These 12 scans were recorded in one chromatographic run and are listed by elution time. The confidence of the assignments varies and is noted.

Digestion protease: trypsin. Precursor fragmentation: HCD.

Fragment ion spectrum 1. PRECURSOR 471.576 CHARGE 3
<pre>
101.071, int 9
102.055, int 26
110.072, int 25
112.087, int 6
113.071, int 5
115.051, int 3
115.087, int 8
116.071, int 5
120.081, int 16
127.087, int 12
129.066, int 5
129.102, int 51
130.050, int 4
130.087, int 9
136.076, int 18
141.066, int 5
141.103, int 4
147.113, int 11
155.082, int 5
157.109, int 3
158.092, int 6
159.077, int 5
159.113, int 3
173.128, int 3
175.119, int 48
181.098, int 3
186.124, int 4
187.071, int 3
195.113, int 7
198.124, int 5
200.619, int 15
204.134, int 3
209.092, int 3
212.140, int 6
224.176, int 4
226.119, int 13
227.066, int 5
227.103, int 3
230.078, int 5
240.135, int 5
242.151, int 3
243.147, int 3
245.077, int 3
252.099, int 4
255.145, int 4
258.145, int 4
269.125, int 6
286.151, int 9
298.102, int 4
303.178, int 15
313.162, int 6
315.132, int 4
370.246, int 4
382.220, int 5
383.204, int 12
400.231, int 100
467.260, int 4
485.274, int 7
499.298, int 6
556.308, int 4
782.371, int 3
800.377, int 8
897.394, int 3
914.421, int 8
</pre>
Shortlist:
#1 KIQN[+0.9840]AEDNVPQR: 95%
Peak assignments: 101.071 -> imm(Q), 102.055 -> imm(E), 112.087 -> imm(R-NH3), 157.109 -> y1-H2O+, 158.092 -> y1-NH3+, 159.077 -> internal N[+0.9840]A-CO, 175.119 -> y1+, 187.071 -> internal N[+0.9840]A, 198.124 -> internal PQ-CO, 200.619 -> y3++, 224.176 -> b2-H2O+, 226.119 -> internal PQ, 227.066 -> internal ED-H2O, 230.078 -> internal DN, 242.151 -> internal IQ, 245.077 -> internal ED, 286.151 -> y2-NH3+, 303.178 -> y2+, 315.132 -> internal QN[+0.9840]A, 370.246 -> b3+, 382.220 -> y3-H2O+, 383.204 -> y3-NH3+, 400.231 -> y3+, 467.260 -> b4-H2O+, 485.274 -> b4+, 499.298 -> y4+, 556.308 -> b5+, 782.371 -> b7-H2O+, 800.377 -> b7+, 897.394 -> b8-NH3+, 914.421 -> b8+

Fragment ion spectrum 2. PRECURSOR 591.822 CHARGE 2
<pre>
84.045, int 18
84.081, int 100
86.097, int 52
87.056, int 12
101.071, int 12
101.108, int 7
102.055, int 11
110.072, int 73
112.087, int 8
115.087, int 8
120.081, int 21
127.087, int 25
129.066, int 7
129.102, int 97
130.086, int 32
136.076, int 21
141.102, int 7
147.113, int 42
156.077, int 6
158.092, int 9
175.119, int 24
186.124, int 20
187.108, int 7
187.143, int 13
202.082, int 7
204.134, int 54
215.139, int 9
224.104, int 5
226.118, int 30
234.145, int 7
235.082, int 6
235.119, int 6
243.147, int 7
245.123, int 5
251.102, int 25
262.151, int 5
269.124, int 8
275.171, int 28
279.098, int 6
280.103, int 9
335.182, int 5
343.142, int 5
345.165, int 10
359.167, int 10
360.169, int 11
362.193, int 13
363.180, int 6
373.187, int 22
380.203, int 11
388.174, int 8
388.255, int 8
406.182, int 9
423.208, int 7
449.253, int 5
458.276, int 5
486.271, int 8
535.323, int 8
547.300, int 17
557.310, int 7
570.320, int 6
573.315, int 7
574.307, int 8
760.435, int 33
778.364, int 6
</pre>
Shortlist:
#1 K[+43.0058]NHPQFLAGK: 90%
Peak assignments: 84.045 -> imm(Q-NH3), 84.081 -> imm(K-NH3), 86.097 -> imm(L/I), 87.056 -> imm(N), 101.071 -> imm(Q), 101.108 -> imm(K), 110.072 -> imm(H), 120.081 -> imm(F), 129.102 -> y1-H2O+, 130.086 -> y1-NH3+, 147.113 -> y1+, 186.124 -> y2-H2O+, 187.108 -> y2-NH3+, 204.134 -> y2+, 269.124 -> b2-NH3+, 275.171 -> y3+, 363.180 -> internal HPQ, 373.187 -> internal PQF, 388.255 -> y4+, 406.182 -> b3-NH3+, 423.208 -> b3+, 449.253 -> y8++, 486.271 -> internal PQFL, 535.323 -> y5+, 557.310 -> internal PQFLA, 760.435 -> y7+, 778.364 -> b6-NH3+

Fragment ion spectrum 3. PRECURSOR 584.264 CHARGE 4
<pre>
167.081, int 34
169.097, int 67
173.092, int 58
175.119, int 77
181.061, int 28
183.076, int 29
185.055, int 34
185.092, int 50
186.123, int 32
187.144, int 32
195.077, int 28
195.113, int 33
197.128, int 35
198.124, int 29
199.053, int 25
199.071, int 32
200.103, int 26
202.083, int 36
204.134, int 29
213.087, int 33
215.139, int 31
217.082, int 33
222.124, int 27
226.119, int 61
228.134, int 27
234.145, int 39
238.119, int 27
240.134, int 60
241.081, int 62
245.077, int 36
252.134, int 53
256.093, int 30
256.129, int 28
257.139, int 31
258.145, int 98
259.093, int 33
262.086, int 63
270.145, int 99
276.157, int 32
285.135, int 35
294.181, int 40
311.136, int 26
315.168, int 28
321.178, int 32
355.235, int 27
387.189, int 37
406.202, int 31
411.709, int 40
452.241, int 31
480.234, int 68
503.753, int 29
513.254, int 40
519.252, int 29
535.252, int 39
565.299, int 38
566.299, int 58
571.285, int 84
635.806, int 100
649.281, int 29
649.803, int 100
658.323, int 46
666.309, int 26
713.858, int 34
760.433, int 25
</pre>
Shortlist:
#1 RHGEWRPSYEKEEDEEEK via the M+1 peak: 80%
Peak assignments: 258.145 -> y2-H2O+, 276.157 -> y2+, 387.189 -> y3-H2O+, 411.709 -> b6++, 480.234 -> b4+, 503.753 -> b8++, 519.252 -> b12+++, 649.281 -> b5-NH3+, 649.803 -> b10++, 666.309 -> b5+, 713.858 -> b11++

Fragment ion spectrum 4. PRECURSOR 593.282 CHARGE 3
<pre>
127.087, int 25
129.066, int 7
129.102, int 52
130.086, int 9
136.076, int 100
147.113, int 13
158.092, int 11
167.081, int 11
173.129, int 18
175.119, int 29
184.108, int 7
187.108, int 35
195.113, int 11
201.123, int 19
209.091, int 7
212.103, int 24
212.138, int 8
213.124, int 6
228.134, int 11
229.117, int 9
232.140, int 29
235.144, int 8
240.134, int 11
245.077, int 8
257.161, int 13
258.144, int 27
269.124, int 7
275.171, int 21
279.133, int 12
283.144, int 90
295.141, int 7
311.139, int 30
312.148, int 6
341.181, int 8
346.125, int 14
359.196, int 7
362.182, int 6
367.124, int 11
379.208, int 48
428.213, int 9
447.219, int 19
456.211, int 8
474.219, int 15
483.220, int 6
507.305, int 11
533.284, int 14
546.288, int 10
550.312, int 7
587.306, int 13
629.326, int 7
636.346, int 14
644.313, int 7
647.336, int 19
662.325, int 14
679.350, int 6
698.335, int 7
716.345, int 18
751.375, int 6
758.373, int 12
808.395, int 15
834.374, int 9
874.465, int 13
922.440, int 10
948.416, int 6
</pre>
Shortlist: no peptide assigned

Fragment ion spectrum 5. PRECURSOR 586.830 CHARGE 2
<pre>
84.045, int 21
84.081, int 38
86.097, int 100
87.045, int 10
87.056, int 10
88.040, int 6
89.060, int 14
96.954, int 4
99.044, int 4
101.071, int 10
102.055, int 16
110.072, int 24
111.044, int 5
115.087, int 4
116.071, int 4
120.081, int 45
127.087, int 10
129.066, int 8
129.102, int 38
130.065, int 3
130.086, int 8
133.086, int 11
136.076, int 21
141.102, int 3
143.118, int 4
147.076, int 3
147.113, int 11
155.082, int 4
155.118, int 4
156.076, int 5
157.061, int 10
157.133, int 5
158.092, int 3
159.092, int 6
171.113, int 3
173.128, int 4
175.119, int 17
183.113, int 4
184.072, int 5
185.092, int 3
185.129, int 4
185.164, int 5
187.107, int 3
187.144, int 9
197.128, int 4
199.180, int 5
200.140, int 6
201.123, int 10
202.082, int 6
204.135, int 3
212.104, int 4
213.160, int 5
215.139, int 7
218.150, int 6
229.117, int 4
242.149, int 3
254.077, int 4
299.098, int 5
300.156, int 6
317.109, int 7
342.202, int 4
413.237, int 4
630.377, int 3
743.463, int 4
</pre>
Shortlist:
#1 [+57.0215]-GSDILVEAIAK: 70%
Peak assignments: 84.045 -> imm(E-H2O), 84.081 -> imm(K-NH3), 86.097 -> imm(L/I), 87.056 -> a1+, 88.040 -> imm(D), 102.055 -> imm(E), 129.102 -> y1-H2O+, 130.086 -> y1-NH3+, 147.113 -> y1+, 184.072 -> b2-H2O+, 200.140 -> y2-H2O+, 201.123 -> y2-NH3+, 202.082 -> b2+, 218.150 -> y2+, 299.098 -> b3-H2O+, 300.156 -> internal VEA, 317.109 -> b3+, 342.202 -> internal DIL, 413.237 -> internal LVEA, 630.377 -> y6+, 743.463 -> y7+

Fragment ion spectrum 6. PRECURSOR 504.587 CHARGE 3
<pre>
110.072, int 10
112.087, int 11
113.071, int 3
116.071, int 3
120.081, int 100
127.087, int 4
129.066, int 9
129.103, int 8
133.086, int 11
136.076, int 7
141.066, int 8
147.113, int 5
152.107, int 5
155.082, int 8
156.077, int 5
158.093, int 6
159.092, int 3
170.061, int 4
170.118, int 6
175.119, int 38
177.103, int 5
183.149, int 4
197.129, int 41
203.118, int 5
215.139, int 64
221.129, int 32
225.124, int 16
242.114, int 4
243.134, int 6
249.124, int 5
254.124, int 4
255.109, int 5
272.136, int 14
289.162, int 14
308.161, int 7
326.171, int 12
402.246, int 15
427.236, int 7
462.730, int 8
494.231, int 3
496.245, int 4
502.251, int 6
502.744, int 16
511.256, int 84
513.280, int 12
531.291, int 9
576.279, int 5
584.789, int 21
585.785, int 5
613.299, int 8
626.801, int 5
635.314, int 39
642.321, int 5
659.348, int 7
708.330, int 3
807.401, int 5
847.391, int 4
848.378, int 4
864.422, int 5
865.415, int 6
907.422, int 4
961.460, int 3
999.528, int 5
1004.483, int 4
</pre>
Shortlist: unknown

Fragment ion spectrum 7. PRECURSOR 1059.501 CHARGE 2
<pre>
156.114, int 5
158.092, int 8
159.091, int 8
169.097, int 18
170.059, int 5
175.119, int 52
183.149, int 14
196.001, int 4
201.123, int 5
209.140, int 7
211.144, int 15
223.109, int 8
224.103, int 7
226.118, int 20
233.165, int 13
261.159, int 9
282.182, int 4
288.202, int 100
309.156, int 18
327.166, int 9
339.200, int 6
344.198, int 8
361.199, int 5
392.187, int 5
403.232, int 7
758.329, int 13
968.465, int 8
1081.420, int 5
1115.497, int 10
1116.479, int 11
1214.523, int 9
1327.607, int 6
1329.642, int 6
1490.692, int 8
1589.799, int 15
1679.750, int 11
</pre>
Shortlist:
#1 IPAGTTSYLVNQDDEQ[-17.0265]DLR: 65%
Peak assignments: 158.092 -> y1-NH3+, 169.097 -> internal PA, 175.119 -> y1+, 183.149 -> a2+, 211.144 -> b2+, 226.118 -> internal PAG, 282.182 -> b3+, 288.202 -> y2+, 327.166 -> internal PAGT, 339.200 -> b4+, 403.232 -> y3+, 758.329 -> y6+, 1214.523 -> y10+, 1327.607 -> y11+, 1490.692 -> y12+

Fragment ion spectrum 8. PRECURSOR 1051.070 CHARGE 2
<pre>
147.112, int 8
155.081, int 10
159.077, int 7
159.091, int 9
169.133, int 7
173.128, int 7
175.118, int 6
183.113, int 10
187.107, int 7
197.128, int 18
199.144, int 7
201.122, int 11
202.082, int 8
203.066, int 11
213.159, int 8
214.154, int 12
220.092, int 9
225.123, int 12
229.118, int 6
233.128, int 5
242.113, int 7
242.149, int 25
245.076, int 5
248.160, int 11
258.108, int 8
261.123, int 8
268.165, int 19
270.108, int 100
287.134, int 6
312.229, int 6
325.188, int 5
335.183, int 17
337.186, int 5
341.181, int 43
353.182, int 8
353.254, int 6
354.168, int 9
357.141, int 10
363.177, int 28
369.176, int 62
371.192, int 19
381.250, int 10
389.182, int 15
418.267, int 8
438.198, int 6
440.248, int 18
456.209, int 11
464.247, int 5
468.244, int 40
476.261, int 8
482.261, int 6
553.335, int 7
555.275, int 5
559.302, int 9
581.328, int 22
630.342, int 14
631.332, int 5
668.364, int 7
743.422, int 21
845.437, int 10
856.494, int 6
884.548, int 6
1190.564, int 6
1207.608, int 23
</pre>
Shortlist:
#1 LSPGDVVIIPAGHPVAISASSN: 60%
Peak assignments: 173.128 -> a2+, 183.113 -> b2-H2O+, 201.122 -> b2+, 202.082 -> y2-H2O+, 203.066 -> y2-NH3+, 220.092 -> y2+, 337.186 -> b4-H2O+, 668.364 -> b7+, 845.437 -> y9+, 1190.564 -> y13-NH3+, 1207.608 -> y13+

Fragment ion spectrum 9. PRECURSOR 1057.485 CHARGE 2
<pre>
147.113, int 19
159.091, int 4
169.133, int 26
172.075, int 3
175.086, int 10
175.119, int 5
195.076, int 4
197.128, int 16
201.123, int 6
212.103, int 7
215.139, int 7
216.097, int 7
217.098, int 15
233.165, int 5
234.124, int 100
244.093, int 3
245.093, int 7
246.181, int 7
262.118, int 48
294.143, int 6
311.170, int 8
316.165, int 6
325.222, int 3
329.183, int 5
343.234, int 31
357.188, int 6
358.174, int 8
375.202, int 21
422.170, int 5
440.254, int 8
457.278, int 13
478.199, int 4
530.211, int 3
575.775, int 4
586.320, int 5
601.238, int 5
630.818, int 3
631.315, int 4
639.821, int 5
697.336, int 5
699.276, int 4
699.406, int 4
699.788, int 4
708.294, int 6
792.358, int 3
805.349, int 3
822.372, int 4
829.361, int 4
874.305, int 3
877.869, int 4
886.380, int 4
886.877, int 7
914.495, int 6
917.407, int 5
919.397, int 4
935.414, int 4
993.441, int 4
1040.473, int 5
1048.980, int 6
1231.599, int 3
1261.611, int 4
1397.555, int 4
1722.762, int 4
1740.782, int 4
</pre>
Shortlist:
#1 NFLSGSDDNVISQIENPVK with a calcium ion in place of two protons (+37.947 Da); the site is not settled: 90%
Peak assignments: 147.113 -> y1+, 169.133 -> internal PV-CO, 197.128 -> internal PV, 201.123 -> internal LS, 212.103 -> internal NP, 216.097 -> internal SQ, 234.124 -> a2+, 244.093 -> internal EN, 245.093 -> b2-NH3+, 246.181 -> y2+, 262.118 -> b2+, 311.170 -> internal NPV, 325.222 -> y3-H2O+, 329.183 -> internal ISQ, 343.234 -> y3+, 357.188 -> b3-H2O+, 358.174 -> b3-NH3+, 375.202 -> b3+, 440.254 -> y4-NH3+, 457.278 -> y4+, 586.320 -> y5+, 697.336 -> y12++, 699.406 -> y6+, 914.495 -> y8+, 1048.980 -> precursor-NH3++, 1397.555 -> b13-H2O+, 1722.762 -> y16-NH3+

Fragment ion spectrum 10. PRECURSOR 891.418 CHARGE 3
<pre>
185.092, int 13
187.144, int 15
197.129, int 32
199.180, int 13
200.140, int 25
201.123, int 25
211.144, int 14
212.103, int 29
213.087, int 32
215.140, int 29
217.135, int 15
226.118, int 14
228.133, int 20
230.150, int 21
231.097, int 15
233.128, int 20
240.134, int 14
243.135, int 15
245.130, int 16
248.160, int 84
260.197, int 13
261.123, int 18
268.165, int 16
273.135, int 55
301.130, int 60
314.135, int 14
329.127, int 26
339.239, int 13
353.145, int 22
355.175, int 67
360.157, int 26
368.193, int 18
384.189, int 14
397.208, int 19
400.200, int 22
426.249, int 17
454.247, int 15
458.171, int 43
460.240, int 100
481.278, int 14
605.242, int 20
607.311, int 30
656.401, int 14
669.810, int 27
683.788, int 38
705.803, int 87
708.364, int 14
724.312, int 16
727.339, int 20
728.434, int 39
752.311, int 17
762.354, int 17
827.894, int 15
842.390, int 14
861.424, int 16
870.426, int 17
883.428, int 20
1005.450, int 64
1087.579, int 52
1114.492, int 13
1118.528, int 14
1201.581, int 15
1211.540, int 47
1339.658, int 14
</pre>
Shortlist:
#1 YPIGVSSEGDITELPGC[+71.0371]EFFPDTK: 40%
Peak assignments: 230.150 -> y2-H2O+, 233.128 -> a2+, 248.160 -> y2+, 261.123 -> b2+, 268.165 -> internal PIG, 314.135 -> internal PDT, 329.127 -> internal PGC[+71.0371], 360.157 -> internal FPD, 397.208 -> internal ELPG, 458.171 -> internal PGC[+71.0371]E, 460.240 -> y4+, 605.242 -> internal PGC[+71.0371]EF, 607.311 -> y5+, 727.339 -> y12++, 752.311 -> internal PGC[+71.0371]EFF, 883.428 -> y7+, 1005.450 -> b10+, 1114.492 -> y9+, 1118.528 -> b11+, 1201.581 -> b12-H2O+, 1211.540 -> y10+

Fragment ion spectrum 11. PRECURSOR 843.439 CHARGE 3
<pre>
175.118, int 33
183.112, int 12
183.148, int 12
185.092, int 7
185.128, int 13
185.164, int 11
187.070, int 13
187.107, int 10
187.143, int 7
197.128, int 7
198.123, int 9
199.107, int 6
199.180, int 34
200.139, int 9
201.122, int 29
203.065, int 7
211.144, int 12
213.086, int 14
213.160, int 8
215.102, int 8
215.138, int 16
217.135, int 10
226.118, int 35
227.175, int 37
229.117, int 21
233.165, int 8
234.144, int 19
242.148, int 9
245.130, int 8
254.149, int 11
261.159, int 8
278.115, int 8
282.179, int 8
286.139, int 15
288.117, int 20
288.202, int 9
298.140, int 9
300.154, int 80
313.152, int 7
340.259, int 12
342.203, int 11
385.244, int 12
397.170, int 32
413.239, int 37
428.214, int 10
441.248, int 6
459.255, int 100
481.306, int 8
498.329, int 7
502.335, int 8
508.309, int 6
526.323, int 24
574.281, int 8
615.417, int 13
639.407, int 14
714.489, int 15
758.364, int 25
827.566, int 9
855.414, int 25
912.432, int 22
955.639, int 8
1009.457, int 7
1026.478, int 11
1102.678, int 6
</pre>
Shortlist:
#1 ADLLILLSDVDGLYNGPPSDPQSK via the M+1 peak: 99%
Peak assignments: 187.070 -> b2+, 234.144 -> y2+, 286.139 -> internal DGL, 300.154 -> b3+, 313.152 -> internal PQS, 340.259 -> internal LLI, 342.203 -> internal DLL, 385.244 -> a4+, 397.170 -> internal PPSD, 413.239 -> b4+, 428.214 -> y8++, 441.248 -> y4-H2O+, 459.255 -> y4+, 498.329 -> a5+, 508.309 -> b5-H2O+, 526.323 -> b5+, 574.281 -> y5+, 639.407 -> b6+, 758.364 -> y7+, 855.414 -> y8+, 912.432 -> y9+, 1009.457 -> y10-NH3+, 1026.478 -> y10+

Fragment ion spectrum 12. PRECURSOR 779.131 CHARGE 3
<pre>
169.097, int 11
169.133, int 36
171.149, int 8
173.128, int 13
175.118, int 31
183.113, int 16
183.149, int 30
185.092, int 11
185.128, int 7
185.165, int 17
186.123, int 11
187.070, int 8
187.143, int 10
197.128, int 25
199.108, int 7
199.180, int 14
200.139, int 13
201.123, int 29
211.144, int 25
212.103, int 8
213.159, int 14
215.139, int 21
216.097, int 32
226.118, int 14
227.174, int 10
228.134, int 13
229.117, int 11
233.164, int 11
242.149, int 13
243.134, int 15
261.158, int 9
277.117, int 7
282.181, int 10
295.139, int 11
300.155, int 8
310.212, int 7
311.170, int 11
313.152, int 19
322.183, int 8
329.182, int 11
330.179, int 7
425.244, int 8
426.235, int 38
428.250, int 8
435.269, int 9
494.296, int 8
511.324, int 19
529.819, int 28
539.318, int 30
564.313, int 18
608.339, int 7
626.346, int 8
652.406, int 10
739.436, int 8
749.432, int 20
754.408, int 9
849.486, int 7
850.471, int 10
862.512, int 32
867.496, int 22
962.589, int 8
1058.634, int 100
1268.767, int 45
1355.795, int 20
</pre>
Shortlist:
#1 LPTNILSQISPLPVLK[+57.0215]EIFR: 75%
Peak assignments: 169.133 -> internal PV-CO, 173.128 -> internal LS-CO, 175.118 -> y1+, 183.113 -> internal LS-H2O, 183.149 -> a2+, 185.092 -> internal SP, 185.165 -> internal VL-CO, 197.128 -> internal PV, 199.108 -> internal PT, 199.180 -> internal IL-CO, 200.139 -> internal NI-CO, 201.123 -> internal LS, 211.144 -> b2+, 213.159 -> internal VL, 215.139 -> internal EI-CO, 216.097 -> internal TN, 227.174 -> internal IL, 228.134 -> internal NI, 233.164 -> internal IF-CO, 242.149 -> internal QI, 243.134 -> internal EI, 261.158 -> internal IF, 295.139 -> internal PTN-H2O, 310.212 -> internal LPV, 311.170 -> internal TNI-H2O, 313.152 -> internal PTN, 322.183 -> y2+, 329.182 -> internal TNI, 426.235 -> b4+, 428.250 -> internal LK[+57.0215]E, 435.269 -> y3+, 511.324 -> a5+, 529.819 -> y8++, 539.318 -> b5+, 564.313 -> y4+, 626.346 -> internal PTNILS, 652.406 -> b6+, 739.436 -> b7+, 749.432 -> y5+, 849.486 -> b8-H2O+, 850.471 -> b8-NH3+, 862.512 -> y6+, 867.496 -> b8+, 1058.634 -> y8+, 1268.767 -> y10+, 1355.795 -> y11+